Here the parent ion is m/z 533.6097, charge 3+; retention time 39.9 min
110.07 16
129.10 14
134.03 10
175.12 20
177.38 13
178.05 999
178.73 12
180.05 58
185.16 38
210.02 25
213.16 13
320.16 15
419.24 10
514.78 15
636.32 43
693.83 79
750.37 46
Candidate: VLDNEPDRDSVLAR
Estimated confidence: 0.90
Mods: none | Formula: C66H111N21O25 | Monoisotopic mass: 1597.8060 Da | Matched intensity: 18% | Backbone bonds with an ion: 5 of 13 | Protein match: Penicillinase repressor (RAM_33325, A0A9R0P2M3) | Location: 87-100 | Species: Amycolatopsis mediterranei | Precursor neutral mass: 1597.807 Da | Stretches of unproven order: N4-E5, P6-A13
Annotation: 693.83 y12²⁺, 750.37 y13²⁺, 636.32 y11²⁺, 185.16 a2, 175.12 y1, 514.78 y9²⁺, 213.16 b2

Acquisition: Sample: Amycolatopsis mediterranei S699. Recorded for this sample: material: cells. Cleaved with trypsin. Instrument of acquisition: Q Exactive.